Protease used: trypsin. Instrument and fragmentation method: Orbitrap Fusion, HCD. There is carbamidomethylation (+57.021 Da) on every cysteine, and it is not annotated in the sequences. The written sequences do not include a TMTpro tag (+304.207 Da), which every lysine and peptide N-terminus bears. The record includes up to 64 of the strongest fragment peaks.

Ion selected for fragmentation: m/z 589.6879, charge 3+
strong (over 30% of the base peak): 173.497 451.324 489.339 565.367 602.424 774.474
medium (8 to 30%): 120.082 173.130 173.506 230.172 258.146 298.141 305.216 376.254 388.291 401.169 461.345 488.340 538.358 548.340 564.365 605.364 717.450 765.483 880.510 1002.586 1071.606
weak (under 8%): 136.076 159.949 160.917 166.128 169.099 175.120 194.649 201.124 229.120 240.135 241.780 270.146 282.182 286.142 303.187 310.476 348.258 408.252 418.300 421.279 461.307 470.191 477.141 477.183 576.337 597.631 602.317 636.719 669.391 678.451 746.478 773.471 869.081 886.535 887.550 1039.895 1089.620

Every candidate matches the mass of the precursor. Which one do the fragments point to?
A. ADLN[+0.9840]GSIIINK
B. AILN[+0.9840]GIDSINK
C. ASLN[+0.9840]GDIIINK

B, AILN[+0.9840]GIDSINK.

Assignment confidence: 0.99
Fragment annotation: 451.324: y1, 565.367: y2, 678.451: y3, 765.483: y4, 880.510: y5, 376.254: b1, 489.339: b2, 602.424: b3, 717.450: b4, 774.474: b5, 887.550: b6, 1002.586: b7, 1089.620: b8, 548.340: y2-NH3, 1071.606: b8-H2O, 348.258: a1, 461.345: a2, 746.478: a5, 173.130: internal-SI-CO, 201.124: internal-SI, 229.120: internal-LN[+0.9840], 286.142: internal-LN[+0.9840]G, 401.169: internal-N[+0.9840]GID, 305.216: cleaved tag